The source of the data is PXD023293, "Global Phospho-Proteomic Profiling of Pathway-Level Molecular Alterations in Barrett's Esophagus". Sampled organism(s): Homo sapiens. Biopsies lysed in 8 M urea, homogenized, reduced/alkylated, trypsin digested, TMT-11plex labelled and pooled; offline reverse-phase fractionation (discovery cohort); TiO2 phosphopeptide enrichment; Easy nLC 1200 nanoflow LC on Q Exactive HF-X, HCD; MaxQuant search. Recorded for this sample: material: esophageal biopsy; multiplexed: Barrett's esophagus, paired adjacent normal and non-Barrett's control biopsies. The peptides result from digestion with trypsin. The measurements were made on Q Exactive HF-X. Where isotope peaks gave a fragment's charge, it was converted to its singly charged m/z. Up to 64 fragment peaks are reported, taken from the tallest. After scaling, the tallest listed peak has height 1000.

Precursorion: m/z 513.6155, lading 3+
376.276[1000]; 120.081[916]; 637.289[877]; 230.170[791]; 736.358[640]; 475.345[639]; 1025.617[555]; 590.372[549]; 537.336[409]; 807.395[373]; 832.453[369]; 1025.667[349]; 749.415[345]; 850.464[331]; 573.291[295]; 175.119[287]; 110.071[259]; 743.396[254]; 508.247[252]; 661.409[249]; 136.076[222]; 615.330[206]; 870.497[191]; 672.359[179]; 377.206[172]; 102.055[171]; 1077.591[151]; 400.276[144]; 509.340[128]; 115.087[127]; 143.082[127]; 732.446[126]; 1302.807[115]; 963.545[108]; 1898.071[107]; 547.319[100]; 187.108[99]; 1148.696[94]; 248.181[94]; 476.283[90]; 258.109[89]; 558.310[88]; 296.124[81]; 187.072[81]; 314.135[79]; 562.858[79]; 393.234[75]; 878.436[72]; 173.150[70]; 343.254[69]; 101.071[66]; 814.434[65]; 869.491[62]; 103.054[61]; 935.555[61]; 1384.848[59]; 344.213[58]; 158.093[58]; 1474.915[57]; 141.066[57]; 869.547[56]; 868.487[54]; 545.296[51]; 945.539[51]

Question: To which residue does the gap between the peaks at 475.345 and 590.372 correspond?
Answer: The peaks are 115.027 apart, matching aspartate (D) with residue mass 115.027.

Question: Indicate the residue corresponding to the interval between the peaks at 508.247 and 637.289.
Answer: A gap of 129.042 fits glutamate (E), residue mass 129.043.

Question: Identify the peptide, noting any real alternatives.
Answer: {"(tmt)-M(ox)MEVAAADVK(tmt)": "98%"}

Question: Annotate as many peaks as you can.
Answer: 102.055 -> imm(E), 230.170 -> whole tag, 258.109 -> int. AAD, 376.276 -> y1, 377.206 -> b1, 475.345 -> y2, 508.247 -> b2, 573.291 -> b3-CH4SO, 590.372 -> y3, 637.289 -> b3, 661.409 -> y4, 672.359 -> b4-CH4SO, 732.446 -> y5, 736.358 -> b4, 743.396 -> b5-CH4SO, 807.395 -> b5, 814.434 -> b6-CH4SO, 878.436 -> b6

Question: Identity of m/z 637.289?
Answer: m/z 637.289 is assigned as b3, that is, the first 3 residues (MME), charge 1+.

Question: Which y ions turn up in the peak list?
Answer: y1, y2, y3, y4 and y5.